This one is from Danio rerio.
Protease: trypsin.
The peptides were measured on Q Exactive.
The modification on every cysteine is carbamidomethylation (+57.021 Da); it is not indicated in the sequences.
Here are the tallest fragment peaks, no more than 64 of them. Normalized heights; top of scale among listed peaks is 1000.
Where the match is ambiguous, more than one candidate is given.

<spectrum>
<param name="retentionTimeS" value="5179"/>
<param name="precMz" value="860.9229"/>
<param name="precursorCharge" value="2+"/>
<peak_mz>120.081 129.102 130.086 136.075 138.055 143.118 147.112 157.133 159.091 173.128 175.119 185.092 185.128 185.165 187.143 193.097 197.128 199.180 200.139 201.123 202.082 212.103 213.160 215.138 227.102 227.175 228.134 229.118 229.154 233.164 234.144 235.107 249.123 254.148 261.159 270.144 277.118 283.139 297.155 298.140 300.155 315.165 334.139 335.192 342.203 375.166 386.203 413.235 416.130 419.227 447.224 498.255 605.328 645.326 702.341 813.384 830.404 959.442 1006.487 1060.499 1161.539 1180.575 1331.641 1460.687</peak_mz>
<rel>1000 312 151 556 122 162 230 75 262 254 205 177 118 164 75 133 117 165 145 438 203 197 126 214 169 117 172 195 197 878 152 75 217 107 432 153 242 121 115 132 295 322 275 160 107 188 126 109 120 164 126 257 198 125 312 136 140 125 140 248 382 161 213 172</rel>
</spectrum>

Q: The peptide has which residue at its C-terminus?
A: Lysine, i.e. K.

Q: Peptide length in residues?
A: Length: 15 residues.

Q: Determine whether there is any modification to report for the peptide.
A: No, none to report.

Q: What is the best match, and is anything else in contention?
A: IFEGLTTEQGFYTSK
Conf.: 99%

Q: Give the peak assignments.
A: 120.081 -> imm F, 129.102 -> y1-H2O, 130.086 -> y1-NH3, 136.075 -> imm Y, 147.112 -> y1, 187.143 -> LT-CO internal, 197.128 -> LT-H2O internal, 215.138 -> LT internal, 233.164 -> a2, 234.144 -> y2, 249.123 -> FE-CO internal, 261.159 -> b2, 277.118 -> FE internal, 300.155 -> EGL internal, 334.139 -> FEG internal, 335.192 -> y3, 419.227 -> a4, 447.224 -> b4, 498.255 -> y4, 645.326 -> y5, 702.341 -> y6, 813.384 -> y7-NH3, 830.404 -> y7, 959.442 -> y8, 1060.499 -> y9, 1161.539 -> y10, 1331.641 -> y12, 1460.687 -> y13

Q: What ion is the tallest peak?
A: m/z 120.081 corresponds to imm F, i.e. the immonium ion of phenylalanine.

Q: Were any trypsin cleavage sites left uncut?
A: Zero.